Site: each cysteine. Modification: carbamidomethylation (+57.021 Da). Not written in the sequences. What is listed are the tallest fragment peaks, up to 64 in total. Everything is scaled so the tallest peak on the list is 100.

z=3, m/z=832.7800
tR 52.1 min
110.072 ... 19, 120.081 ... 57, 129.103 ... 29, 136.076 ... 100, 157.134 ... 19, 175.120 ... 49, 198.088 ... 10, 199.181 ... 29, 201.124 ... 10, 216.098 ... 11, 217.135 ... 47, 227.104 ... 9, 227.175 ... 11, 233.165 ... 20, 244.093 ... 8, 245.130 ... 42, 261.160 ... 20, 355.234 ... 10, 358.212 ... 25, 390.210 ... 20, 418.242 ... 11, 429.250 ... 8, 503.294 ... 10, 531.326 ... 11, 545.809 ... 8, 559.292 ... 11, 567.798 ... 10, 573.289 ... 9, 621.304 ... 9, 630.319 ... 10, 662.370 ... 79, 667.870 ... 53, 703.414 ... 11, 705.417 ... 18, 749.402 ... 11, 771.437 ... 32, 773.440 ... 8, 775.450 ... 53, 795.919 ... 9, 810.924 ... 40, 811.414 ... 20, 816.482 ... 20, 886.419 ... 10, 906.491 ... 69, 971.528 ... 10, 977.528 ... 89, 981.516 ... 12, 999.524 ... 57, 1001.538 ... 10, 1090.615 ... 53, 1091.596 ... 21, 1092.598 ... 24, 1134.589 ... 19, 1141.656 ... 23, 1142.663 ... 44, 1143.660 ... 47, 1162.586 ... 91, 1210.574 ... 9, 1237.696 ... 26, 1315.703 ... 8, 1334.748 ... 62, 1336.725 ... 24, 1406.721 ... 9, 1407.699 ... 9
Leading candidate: VSQALRENTYPFLAMIMLKDR
Estimated probability: 99%
Modified residues: none; Backbone bonds with an ion: 11 of 20; Protein: FAS-associated factor 2 (FAF2, Q96CS3); Residues: 221-241; Neutral mass: 2495.318 Da; Residues whose order the peaks leave open: V1-T9, K19-D20
Labelled peaks: imm F 120.081, imm Y 136.076, y1 175.120, internal SQ-H2O 198.088, internal SQ 216.098, internal PF-CO 217.135, internal FL-CO 233.165, internal EN 244.093, internal PF 245.130, internal FL 261.160, internal PFL 358.212, y3 418.242, internal PFLA 429.250, y4 531.326, y9++ 545.809, b10-NH3++ 573.289, b11++ 630.319, y5 662.370, y11++ 667.870, y12++ 749.402, y6 775.450, b14++ 795.919, y7 906.491, a9 971.528, y8 977.528, b9-H2O 981.516, b9 999.524, y9 1090.615, a10 1134.589, b10 1162.586, b12 1406.721

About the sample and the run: Material from Homo sapiens was analysed. The proteins were cleaved with trypsin. The experiment used HCD for fragmentation.